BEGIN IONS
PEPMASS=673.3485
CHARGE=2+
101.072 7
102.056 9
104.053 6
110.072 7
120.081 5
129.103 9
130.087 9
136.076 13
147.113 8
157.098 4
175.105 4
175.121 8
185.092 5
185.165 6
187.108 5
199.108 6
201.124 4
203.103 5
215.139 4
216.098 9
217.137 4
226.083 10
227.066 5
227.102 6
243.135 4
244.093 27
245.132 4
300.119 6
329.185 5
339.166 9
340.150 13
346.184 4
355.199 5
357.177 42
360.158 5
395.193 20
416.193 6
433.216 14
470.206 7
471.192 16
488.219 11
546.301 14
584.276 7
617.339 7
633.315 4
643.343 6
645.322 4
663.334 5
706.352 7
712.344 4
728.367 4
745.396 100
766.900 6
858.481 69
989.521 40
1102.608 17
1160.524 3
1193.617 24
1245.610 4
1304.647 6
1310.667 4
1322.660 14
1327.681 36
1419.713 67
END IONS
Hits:
1. QDLMLAGAISGNR	confident
Modified residues: none | Chemical formula: C55H96N18O19S | Monoisotopic mass: 1344.6820 Da | Precursor neutral mass: 1344.682 Da | Stretches of unproven order: Q1-D2, A6-G7, G11-N12
Assigned peaks: {"a1": 101.07, "imm. M": 104.05, "y1": 175.12, "internal IS": 201.12, "a2": 216.10, "internal LM-CO": 217.14, "b2-H2O": 226.08, "b2-NH3": 227.07, "b2": 244.09, "internal LM": 245.13, "a3": 329.19, "b3-H2O": 339.17, "b3-NH3": 340.15, "y3": 346.18, "b3": 357.18, "internal DLM": 360.16, "y4-NH3": 416.19, "y4": 433.22, "b4-H2O": 470.21, "b4-NH3": 471.19, "b4": 488.22, "y5": 546.30, "b5-NH3": 584.28, "y6": 617.34, "y8-NH3": 728.37, "y8": 745.40, "y9": 858.48, "y10": 989.52, "y11": 1102.61}

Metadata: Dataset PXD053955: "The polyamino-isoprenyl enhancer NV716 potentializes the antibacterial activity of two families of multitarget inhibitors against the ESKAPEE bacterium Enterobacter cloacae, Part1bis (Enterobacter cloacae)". The sample was prepared from Enterobacter cloacae. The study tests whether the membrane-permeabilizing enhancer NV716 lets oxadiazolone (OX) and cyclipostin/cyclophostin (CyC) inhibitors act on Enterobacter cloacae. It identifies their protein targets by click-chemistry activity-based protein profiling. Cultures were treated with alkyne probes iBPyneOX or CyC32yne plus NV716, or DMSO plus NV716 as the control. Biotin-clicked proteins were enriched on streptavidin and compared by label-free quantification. Experimental condition: strain: ATCC 23355; material: cell lysate; extract: streptavidin enrichment of click-labelled proteins. Enzymatic digestion was performed using trypsin. The instrument in this experiment was Q Exactive Plus. Note that fragments of known charge are reported as if singly charged.